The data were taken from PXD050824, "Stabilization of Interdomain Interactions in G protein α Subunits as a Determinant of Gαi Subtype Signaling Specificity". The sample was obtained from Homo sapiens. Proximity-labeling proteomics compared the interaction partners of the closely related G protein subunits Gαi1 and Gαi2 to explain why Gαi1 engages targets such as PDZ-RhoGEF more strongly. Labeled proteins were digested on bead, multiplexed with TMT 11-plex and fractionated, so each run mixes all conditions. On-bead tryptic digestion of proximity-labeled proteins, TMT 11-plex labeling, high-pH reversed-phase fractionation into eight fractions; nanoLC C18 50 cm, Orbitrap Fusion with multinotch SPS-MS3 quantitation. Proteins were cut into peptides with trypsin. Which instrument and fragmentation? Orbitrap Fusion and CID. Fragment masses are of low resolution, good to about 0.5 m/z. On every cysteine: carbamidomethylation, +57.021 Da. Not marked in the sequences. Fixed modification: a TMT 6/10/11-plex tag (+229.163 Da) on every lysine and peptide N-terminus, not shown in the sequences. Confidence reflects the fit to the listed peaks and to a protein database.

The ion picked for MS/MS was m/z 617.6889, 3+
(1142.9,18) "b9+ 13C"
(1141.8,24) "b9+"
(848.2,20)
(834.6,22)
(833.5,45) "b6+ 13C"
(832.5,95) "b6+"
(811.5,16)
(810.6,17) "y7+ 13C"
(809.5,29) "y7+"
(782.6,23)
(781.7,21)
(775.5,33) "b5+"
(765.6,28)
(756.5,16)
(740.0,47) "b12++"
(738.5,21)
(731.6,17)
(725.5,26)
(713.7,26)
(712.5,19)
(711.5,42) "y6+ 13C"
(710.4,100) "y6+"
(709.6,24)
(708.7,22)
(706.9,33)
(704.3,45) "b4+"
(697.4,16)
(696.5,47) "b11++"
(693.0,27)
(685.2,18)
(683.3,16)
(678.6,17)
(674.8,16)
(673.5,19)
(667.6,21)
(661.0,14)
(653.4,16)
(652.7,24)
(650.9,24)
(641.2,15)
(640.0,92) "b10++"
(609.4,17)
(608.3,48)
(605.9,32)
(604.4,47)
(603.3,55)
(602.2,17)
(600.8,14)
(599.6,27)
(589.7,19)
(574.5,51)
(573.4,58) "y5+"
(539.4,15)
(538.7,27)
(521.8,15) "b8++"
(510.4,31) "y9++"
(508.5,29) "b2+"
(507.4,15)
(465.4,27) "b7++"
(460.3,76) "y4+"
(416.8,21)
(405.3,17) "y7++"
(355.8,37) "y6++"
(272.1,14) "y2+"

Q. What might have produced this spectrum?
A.
* FMPVAGPLVHLSTPR (confidence 99%)